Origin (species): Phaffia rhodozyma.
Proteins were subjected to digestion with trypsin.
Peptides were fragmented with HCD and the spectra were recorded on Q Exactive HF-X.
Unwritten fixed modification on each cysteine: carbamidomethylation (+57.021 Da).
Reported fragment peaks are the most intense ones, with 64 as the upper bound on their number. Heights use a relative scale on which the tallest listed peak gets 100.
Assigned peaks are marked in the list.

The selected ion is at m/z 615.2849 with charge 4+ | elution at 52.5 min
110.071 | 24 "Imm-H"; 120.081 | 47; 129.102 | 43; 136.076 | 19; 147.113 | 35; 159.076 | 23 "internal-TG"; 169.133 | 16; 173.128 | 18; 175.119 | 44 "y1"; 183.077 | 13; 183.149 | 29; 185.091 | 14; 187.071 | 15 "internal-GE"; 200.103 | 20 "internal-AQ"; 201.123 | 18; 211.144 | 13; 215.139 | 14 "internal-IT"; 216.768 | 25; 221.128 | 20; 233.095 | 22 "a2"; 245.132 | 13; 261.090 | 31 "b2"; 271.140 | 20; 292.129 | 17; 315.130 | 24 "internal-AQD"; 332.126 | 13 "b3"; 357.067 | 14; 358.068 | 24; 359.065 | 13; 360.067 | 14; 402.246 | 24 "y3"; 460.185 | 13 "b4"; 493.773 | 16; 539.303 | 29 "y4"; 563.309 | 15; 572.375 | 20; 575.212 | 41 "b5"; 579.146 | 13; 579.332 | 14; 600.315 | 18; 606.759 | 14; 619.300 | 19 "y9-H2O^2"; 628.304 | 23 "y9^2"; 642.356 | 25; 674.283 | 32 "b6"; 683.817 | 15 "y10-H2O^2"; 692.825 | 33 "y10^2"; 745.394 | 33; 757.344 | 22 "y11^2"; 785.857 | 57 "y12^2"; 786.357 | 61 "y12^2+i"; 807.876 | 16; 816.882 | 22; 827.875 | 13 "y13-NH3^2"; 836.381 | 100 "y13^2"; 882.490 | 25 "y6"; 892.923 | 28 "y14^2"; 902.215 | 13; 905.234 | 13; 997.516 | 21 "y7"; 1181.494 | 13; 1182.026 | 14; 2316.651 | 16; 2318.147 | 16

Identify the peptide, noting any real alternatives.
MEAQDVITGEEEEDTK[GG]HQVR [firm]

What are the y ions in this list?
y1, y3, y4, y6, y7, y9, y10, y11, y12, y13 and y14.

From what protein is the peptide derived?
Ran-binding protein RANBP1 and related RanBD domain proteins (A0A0F7SS73), residues 321 to 340.